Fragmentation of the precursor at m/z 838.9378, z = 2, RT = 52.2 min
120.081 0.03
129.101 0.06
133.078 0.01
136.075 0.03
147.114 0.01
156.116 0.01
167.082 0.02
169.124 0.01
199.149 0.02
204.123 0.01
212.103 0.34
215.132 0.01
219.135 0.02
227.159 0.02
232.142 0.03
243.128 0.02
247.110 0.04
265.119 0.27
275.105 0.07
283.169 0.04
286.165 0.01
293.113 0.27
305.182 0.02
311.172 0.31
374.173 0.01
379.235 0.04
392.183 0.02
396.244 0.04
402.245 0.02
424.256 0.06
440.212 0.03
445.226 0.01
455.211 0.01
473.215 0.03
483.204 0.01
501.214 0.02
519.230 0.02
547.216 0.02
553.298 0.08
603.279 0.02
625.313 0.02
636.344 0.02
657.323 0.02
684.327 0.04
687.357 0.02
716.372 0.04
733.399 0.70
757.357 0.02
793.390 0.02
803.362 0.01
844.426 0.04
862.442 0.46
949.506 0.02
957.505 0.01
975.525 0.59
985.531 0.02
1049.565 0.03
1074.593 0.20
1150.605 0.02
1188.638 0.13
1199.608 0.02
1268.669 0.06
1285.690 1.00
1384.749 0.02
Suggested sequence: EYVPNVIEPSFGIGR
Est. probability: 0.99
Other possibilities: -
Modifications: none
Chemical formula: C77H117N19O23
Monoisotopic mass: 1675.8570 Da
Error: +2.4 ppm
Backbone bonds with an ion: 10 of 14
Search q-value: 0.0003
Precursor neutral mass: 1675.861 Da
Order not fixed by the main ion series: E1-Y2, S10-F11, G12-I13, G14-R15
Fragment annotation: 1285.690 y12, 733.399 y7, 975.525 y9, 862.442 y8, 212.103 internal PN, 311.172 internal VPN, 265.119 a2, 293.113 b2, 1074.593 y10, 1188.638 y11, 553.298 internal PNVIE, 275.105 b2-H2O, 424.256 internal PNVI, 1268.669 y12-NH3, 844.426 y8-H2O, 716.372 y7-NH3, 120.081 imm F, 136.075 imm Y, 232.142 y2, 636.344 y6, 392.183 b3, 402.245 y4, 603.279 b5, 1384.749 y13, 374.173 b3-H2O

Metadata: Peptides were generated by digestion with trypsin.